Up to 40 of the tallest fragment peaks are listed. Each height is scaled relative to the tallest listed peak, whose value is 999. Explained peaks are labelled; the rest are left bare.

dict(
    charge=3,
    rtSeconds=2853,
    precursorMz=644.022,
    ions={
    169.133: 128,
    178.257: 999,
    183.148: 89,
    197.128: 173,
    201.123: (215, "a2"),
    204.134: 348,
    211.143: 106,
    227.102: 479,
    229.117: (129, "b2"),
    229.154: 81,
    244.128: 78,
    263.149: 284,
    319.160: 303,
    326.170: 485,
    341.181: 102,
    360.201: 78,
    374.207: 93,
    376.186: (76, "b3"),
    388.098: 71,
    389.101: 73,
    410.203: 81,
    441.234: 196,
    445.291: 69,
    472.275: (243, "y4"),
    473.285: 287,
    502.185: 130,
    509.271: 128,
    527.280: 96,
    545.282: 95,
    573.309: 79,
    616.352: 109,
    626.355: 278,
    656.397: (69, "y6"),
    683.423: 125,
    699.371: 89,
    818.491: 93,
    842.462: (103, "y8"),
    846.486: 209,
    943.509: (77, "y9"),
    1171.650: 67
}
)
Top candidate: DLFISQAVLTGEALPVEK
ID confidence: 90%
Other possibilities: -
Modifications: none | Formula: C88H144N20O28 | Theoretical neutral mass: 1929.0459 Da | Explained intensity: 13% | Backbone bonds with an ion: 6 of 17 | Order taken from the database: D1-L2, I4-L9, G11-E12, A13-L14, P15-K18

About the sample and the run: The peptides come from proteins digested with trypsin. How were the spectra acquired? On Orbitrap Fusion Lumos, using HCD.